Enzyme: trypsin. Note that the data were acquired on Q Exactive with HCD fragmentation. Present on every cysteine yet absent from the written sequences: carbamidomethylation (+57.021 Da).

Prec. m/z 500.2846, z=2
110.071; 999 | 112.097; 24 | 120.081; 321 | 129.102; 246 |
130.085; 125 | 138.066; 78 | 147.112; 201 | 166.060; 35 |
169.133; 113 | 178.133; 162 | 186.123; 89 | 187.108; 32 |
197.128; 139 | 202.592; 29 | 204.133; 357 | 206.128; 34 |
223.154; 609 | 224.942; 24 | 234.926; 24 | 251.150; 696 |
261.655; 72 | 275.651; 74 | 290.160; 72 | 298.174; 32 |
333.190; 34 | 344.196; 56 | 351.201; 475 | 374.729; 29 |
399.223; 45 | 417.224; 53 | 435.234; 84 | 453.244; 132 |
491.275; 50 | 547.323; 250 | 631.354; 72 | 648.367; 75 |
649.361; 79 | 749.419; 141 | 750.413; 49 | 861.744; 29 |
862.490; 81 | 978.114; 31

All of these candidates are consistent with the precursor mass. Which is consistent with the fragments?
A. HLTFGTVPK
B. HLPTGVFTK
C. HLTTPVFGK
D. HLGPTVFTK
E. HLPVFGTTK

C (HLTTPVFGK).

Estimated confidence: 99%
Identified fragments: 110.071 immonium H, 251.150 b2, 223.154 a2, 351.201 y3, 204.133 y2, 120.081 immonium F, 547.323 y5, 129.102 y1-H2O, 147.112 y1, 749.419 y7, 197.128 int PV, 453.244 b4, 130.085 y1-NH3, 169.133 int PV-CO, 186.123 y2-H2O, 435.234 b4-H2O, 862.490 y8, 649.361 b6, 648.367 y6, 275.651 b5^2, 631.354 b6-H2O, 344.196 int PVF, 491.275 prec-H2O^2, 399.223 int TTPV, 333.190 y3-H2O, 298.174 int TPV, 187.108 y2-NH3